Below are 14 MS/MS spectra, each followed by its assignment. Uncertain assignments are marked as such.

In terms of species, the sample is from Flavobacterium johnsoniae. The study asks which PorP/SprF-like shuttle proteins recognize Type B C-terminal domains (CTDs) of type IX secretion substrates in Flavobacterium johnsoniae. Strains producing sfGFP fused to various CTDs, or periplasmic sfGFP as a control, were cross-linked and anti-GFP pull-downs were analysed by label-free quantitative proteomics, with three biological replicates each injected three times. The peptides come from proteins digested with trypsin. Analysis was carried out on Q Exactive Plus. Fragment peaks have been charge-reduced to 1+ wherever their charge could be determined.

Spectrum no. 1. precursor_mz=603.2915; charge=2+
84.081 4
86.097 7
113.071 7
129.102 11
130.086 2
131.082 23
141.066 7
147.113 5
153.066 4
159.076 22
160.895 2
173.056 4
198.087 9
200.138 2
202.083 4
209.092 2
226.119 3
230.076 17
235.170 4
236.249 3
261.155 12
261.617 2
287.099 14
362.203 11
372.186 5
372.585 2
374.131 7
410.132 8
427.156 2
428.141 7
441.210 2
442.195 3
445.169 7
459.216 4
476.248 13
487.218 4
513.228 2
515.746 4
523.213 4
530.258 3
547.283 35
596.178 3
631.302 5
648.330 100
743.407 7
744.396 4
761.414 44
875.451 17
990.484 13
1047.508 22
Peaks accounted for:
immonium K-NH3: 84.08
immonium L/I: 86.10
y1-H2O: 129.10
y1-NH3: 130.09
a2: 131.08
b2-H2O: 141.07
y1: 147.11
b2: 159.08
internal-GN(+0.98): 173.06
b3-H2O: 198.09
internal-N(+0.98)N-CO: 202.08
internal-N(+0.98)N: 230.08
y2: 261.16
internal-GN(+0.98)N: 287.10
y3: 362.20
internal-SGN(+0.98)N: 374.13
b5-H2O: 427.16
b5-NH3: 428.14
b5: 445.17
y4-NH3: 459.22
y4: 476.25
y10-NH3 2+: 515.75
y5-NH3: 530.26
y5: 547.28
y6-NH3: 631.30
y6: 648.33
y7-H2O: 743.41
y7: 761.41
y8: 875.45
y9: 990.48
y10: 1047.51
First choice: ASGN(+0.98)NITANTNK [fairly high, 90%]; ASGNN(+0.98)ITANTNK [very low, 5%]
Formula: C47H80N16O21
Explained intensity: 87%
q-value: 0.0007
Protein match: Peptidase family M1 possible nickel uptake system protein (Fjoh_2281, A5FHK8)
Residues: 134-145
Order not shown by the fragments: A1-S2

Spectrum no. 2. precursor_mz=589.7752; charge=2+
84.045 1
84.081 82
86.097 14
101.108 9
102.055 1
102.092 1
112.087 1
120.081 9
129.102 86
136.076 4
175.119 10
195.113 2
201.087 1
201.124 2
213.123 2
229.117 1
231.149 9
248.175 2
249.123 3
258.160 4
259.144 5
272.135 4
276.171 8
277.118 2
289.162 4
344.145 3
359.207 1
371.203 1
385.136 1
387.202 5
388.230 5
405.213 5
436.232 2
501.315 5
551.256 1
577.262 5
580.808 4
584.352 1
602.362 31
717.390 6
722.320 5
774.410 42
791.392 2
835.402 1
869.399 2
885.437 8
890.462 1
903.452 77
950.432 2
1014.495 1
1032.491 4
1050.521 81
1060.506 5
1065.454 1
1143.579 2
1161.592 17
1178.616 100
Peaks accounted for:
immonium L/I: 86.10
immonium R-NH3: 112.09
immonium F: 120.08
y1: 175.12
a2: 201.12
b2: 229.12
b3: 344.15
y3: 436.23
y4: 551.26
y6: 722.32
y7: 835.40
y8: 950.43
y9: 1065.45
First choice: IDDLGNN(+0.98)NFR [medium, 80%]; something else [very low, 20%]

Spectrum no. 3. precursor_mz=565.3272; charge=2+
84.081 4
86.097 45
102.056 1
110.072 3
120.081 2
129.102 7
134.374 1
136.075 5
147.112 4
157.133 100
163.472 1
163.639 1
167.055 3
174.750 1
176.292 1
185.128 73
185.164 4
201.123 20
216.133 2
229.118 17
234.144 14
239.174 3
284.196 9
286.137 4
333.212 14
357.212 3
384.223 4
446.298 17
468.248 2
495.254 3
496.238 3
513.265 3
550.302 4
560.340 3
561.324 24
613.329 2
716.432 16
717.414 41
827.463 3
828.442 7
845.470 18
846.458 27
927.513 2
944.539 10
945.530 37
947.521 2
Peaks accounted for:
immonium K-NH3: 84.08
immonium L/I: 86.10
immonium E: 102.06
y1-H2O: 129.10
y1: 147.11
a2: 157.13
b2: 185.13
internal-VE-CO: 201.12
y2-H2O: 216.13
internal-VE: 229.12
y2: 234.14
b3: 284.20
internal-VEG: 286.14
y3: 333.21
y4: 446.30
y5: 561.32
y7: 717.41
y8-H2O: 828.44
y8: 846.46
y9-H2O: 927.51
y9: 945.53
First choice: AIVEGVN(+0.98)LVSK [high, 98%]
Formula: C50H88N12O17
Explained intensity: 82%
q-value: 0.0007
Protein match: Large ribosomal subunit protein uL24 (rplX, A5FMY9)
Residues: 36-46
Order not shown by the fragments: A1-I2, G5-V6

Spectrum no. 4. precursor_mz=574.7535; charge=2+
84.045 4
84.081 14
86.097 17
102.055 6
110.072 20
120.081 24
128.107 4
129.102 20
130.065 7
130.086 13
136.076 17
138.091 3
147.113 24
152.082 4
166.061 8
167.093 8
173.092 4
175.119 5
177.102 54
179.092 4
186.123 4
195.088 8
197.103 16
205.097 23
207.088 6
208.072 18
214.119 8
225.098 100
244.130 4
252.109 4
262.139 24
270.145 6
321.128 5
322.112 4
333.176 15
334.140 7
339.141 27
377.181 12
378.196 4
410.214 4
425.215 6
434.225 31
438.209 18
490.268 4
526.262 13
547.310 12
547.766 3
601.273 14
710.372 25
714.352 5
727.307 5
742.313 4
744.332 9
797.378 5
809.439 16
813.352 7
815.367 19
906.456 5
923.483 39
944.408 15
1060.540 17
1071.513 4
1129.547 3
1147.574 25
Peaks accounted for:
immonium E-H2O: 84.05
immonium E: 102.06
immonium F: 120.08
immonium Y: 136.08
y1: 175.12
a2: 177.10
b2: 205.10
b3: 334.14
y3: 425.22
y4: 526.26
y5-NH3: 727.31
y5: 744.33
y6: 815.37
y7: 944.41
First choice: GFEAW(+31.99)TSYR [medium, 75%]; something else [very low, 25%]

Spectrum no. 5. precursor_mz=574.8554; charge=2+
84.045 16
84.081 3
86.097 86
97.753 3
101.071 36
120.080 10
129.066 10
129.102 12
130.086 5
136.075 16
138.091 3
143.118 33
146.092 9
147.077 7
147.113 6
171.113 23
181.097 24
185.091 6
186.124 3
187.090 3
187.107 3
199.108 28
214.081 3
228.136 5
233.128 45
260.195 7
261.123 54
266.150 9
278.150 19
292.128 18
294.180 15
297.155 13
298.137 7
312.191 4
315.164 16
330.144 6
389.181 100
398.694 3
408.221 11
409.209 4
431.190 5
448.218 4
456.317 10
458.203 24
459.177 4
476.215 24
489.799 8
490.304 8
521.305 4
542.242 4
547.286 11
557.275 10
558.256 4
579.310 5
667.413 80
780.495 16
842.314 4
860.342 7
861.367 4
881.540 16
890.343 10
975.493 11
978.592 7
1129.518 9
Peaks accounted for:
immonium K-NH3: 84.08
immonium L/I: 86.10
y1-H2O: 129.10
y1-NH3: 130.09
a2: 143.12
y1: 147.11
b2: 171.11
y2: 260.20
internal-PTI-H2O: 294.18
internal-PTI: 312.19
internal-PNPV: 408.22
y4: 456.32
y9 2+: 489.80
y9 2+ isotope: 490.30
internal-PNPVL: 521.31
y6: 667.41
y7: 780.50
y8: 881.54
y9: 978.59
First choice: AVPTIPNPVLK [high, 99%]
Formula: C54H93N13O14
Explained intensity: 37%
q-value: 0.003
Protein match: SprB (sprB, A1E5U5)
Residues: 68-78
Order not shown by the fragments: A1-V2, P6-N7, P8-V9

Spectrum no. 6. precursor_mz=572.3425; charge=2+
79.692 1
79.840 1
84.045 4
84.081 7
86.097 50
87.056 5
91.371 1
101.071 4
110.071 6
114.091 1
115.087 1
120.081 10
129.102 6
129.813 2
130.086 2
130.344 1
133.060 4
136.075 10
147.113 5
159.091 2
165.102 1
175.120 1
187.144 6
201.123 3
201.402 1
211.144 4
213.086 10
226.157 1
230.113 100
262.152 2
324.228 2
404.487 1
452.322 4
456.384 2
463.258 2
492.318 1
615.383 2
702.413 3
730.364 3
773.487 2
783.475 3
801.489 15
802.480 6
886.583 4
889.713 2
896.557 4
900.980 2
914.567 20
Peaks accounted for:
immonium K-NH3: 84.08
immonium L/I: 86.10
immonium N: 87.06
y1: 133.06
immonium Y: 136.08
internal-PL: 211.14
y2-NH3: 213.09
b2: 226.16
y2: 230.11
internal-PLL: 324.23
b4: 452.32
b5: 615.38
b6: 702.41
a7: 773.49
b7-H2O: 783.48
b7: 801.49
b8-H2O: 896.56
b8: 914.57
First choice: KPLLYSVIPN [high, 99%]
Formula: C55H90N12O14
Explained intensity: 74%
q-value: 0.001
Order not shown by the fragments: K1-P2

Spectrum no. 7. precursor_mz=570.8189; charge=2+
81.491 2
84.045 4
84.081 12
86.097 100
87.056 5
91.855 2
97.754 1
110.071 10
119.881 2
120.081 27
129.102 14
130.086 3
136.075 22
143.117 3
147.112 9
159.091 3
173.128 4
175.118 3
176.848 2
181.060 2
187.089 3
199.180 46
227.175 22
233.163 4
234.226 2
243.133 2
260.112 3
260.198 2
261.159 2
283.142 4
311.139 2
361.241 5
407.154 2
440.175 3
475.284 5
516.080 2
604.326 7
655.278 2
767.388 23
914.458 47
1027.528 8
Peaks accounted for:
immonium E-H2O: 84.05
immonium K-NH3: 84.08
immonium L/I: 86.10
immonium N: 87.06
immonium F: 120.08
y1-H2O: 129.10
y1-NH3: 130.09
immonium Y: 136.08
y1: 147.11
a2: 199.18
b2: 227.18
internal-LF-CO: 233.16
y2: 260.20
internal-LF: 261.16
internal-FY-CO: 283.14
internal-FY: 311.14
y3: 361.24
internal-YEN: 407.15
internal-FYE: 440.18
y4: 475.28
y5: 604.33
y6: 767.39
y7: 914.46
y8: 1027.53
First choice: ILFYENTLK [high, 99%]
Formula: C55H85N11O15
Explained intensity: 89%
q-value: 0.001
Order not shown by the fragments: none

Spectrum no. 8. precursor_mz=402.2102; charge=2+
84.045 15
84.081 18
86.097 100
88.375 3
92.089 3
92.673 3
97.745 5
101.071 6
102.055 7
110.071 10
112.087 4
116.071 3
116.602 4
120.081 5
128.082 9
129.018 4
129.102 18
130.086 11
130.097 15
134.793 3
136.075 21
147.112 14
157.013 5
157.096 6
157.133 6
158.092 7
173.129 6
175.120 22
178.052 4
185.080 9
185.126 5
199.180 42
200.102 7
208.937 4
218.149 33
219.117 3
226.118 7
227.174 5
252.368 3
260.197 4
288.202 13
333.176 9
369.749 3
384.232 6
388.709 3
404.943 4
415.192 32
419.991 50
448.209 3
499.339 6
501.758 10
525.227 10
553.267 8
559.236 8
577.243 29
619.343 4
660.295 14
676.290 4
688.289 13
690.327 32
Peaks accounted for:
immonium E-H2O: 84.05
immonium K-NH3: 84.08
immonium L/I: 86.10
immonium E: 102.06
y1-H2O: 129.10
y1-NH3: 130.09
y1: 147.11
a2: 199.18
y2: 218.15
b2: 227.17
y3: 333.18
y5-H2O: 559.24
y5: 577.24
y6: 690.33
First choice: LIEDN(+0.98)AK [high, 99%]
Formula: C34H58N8O14
Explained intensity: 47%
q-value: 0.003
Order not shown by the fragments: E3-D4

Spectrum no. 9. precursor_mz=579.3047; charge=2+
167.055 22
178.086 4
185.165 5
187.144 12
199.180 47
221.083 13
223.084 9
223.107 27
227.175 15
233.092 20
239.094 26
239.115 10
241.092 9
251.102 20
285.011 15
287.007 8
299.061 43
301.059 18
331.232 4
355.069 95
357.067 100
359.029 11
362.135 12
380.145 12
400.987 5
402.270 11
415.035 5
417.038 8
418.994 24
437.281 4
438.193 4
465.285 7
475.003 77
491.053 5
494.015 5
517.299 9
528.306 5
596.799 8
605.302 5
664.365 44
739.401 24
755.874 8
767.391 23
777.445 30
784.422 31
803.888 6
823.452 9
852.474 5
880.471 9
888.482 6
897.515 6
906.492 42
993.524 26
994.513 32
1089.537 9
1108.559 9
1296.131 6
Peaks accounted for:
a2: 223.11
b2-H2O: 233.09
b2: 251.10
y3: 331.23
b3-H2O: 362.14
b3: 380.15
y4: 402.27
y5: 517.30
y6: 664.37
y7: 777.45
y8-H2O: 888.48
y8: 906.49
y9: 993.52
First choice: YSEIFDAALK via the M+1 peak [fairly high, 90%]
Formula: C54H81N11O17
Explained intensity: 25%
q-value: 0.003
Protein match: Uncharacterized protein (BKM63_06020, A0A1J7CLK4)
Residues: 93-102
Order not shown by the fragments: A8-K10

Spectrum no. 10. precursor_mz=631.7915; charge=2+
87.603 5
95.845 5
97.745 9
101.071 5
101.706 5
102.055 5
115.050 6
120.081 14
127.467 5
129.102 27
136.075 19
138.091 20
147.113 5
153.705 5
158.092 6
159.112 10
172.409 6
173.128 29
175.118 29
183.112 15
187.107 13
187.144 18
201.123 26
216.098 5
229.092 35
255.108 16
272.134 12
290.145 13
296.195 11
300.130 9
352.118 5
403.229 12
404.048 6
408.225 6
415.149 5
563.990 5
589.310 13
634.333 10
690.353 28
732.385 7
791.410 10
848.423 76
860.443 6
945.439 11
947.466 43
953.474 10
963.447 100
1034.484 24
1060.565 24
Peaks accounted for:
b2: 115.05
y1-NH3: 158.09
y1: 175.12
b3: 229.09
y2-H2O: 272.13
y2: 290.15
b4: 300.13
y3: 403.23
b5: 415.15
y4: 589.31
y5: 690.35
y6: 791.41
y7: 848.42
y8-H2O: 945.44
y8: 963.45
y9: 1034.48
First choice: GGNAN(+0.98)GTTWLDR [high, 99%]
Formula: C52H79N17O20
Explained intensity: 49%
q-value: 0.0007
Order not shown by the fragments: none

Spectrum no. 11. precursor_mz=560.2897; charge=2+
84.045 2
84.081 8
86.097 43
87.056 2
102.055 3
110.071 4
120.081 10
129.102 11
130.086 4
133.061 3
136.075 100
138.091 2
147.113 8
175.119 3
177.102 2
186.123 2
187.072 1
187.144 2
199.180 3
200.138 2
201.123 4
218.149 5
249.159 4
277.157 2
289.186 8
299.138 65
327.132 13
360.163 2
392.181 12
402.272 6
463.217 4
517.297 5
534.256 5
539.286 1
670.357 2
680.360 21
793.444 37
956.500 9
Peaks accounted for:
immonium K-NH3: 84.08
immonium L/I: 86.10
y1-H2O: 129.10
y1-NH3: 130.09
immonium Y: 136.08
y1: 147.11
y2-H2O: 200.14
y2-NH3: 201.12
y2: 218.15
y3: 289.19
a2: 299.14
b2: 327.13
internal-LYD: 392.18
y4: 402.27
internal-YDIA: 463.22
y5: 517.30
y6: 680.36
y7: 793.44
y8: 956.50
First choice: YYLYDIAAK [high, 99%]
Formula: C55H78N10O15
Explained intensity: 87%
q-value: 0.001
Protein match: Dipeptidyl-peptidase-4 (SAMN05444388_101522, A0A1M5GQZ5)
Residues: 121-129
Order not shown by the fragments: none

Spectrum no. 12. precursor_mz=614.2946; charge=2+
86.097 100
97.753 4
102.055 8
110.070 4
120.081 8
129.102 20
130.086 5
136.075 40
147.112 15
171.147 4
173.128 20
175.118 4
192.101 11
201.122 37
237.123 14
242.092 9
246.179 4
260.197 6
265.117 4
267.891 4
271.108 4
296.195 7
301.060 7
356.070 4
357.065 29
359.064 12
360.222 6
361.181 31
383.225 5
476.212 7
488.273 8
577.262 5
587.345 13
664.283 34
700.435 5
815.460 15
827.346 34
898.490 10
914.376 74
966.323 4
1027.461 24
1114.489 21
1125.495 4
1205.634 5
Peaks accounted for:
immonium L/I: 86.10
immonium E: 102.06
immonium Y: 136.08
a2: 173.13
y1: 175.12
b2: 201.12
b3-H2O: 296.20
y3: 361.18
b4-H2O: 383.23
y4: 476.21
y5: 577.26
y6: 664.28
y7: 827.35
y8: 914.38
y9: 1027.46
y10: 1114.49
First choice: ISISYSTN(+0.98)GER [high, 99%]
Formula: C51H82N14O21
Explained intensity: 65%
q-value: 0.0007
Protein match: Beta-lactamase (Fjoh_2105, A5FI36)
Residues: 312-322
Order not shown by the fragments: G9-E10

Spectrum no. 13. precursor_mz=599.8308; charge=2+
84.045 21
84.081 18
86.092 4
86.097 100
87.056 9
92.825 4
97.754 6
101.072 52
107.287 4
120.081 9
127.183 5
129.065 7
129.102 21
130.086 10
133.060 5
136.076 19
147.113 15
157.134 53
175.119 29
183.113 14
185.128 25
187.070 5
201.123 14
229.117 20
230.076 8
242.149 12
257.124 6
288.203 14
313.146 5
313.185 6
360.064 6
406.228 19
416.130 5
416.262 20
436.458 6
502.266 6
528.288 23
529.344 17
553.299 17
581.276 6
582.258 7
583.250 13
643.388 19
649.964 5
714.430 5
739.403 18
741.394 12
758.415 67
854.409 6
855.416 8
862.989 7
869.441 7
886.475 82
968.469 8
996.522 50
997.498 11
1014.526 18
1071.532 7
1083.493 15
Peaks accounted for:
immonium Q-NH3: 84.05
immonium L/I: 86.10
immonium N: 87.06
immonium Q: 101.07
a2: 157.13
y1: 175.12
b2: 185.13
internal-N(+0.98)N: 230.08
internal-LQ: 242.15
internal-QQ: 257.12
y2: 288.20
b3: 313.19
y3: 416.26
y4: 529.34
y5: 643.39
y6-NH3: 741.39
y6: 758.42
y7-NH3: 869.44
y7: 886.48
y8-NH3: 997.50
y8: 1014.53
First choice: ALQQN(+0.98)NIQLR [fairly high, 95%]
Formula: C50H87N17O17
Explained intensity: 58%
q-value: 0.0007
Protein match: Aminopeptidase N (SAMN05444388_11055, A0A1M5SNZ2)
Residues: 502-511
Order not shown by the fragments: A1-L2

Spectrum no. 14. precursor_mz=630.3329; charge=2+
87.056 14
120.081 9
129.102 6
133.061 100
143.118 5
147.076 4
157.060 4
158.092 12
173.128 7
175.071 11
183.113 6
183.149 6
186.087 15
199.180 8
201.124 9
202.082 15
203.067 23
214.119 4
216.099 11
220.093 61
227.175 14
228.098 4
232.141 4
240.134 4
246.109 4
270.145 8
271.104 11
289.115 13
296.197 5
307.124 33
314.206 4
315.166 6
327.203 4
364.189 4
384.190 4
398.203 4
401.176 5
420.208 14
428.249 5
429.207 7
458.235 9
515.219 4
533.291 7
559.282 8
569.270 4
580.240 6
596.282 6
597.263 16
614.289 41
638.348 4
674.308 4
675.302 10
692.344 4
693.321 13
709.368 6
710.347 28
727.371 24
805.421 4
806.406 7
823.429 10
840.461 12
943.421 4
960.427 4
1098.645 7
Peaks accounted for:
a1: 87.06
y1: 133.06
internal-SS-CO: 147.08
internal-SS-H2O: 157.06
a2: 158.09
internal-LS-CO: 173.13
internal-SS: 175.07
internal-LS-H2O: 183.11
b2: 186.09
internal-II-CO: 199.18
internal-LS: 201.12
y2-H2O: 202.08
y2-NH3: 203.07
internal-NV: 214.12
internal-NT: 216.10
y2: 220.09
internal-II: 227.18
y3-H2O: 289.12
internal-ILS-H2O: 296.20
y3: 307.12
internal-ILS: 314.21
internal-TNV: 315.17
internal-NVI: 327.20
b4: 401.18
y4: 420.21
internal-TNVI: 428.25
internal-NTNV: 429.21
b5: 515.22
y5: 533.29
b6-H2O: 596.28
b6-NH3: 597.26
b6: 614.29
b7-H2O: 709.37
b7-NH3: 710.35
b7: 727.37
b8-NH3: 823.43
b8: 840.46
First choice: NANTNVIILSSN [high, 99%]
Formula: C52H90N16O20
Explained intensity: 78%
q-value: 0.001
Protein match: Protein involved in gliding motility SprC (SAMN05444388_108160, A0A1M5RIS8)
Residues: 425-436
Order not shown by the fragments: N1-A2, N3-T4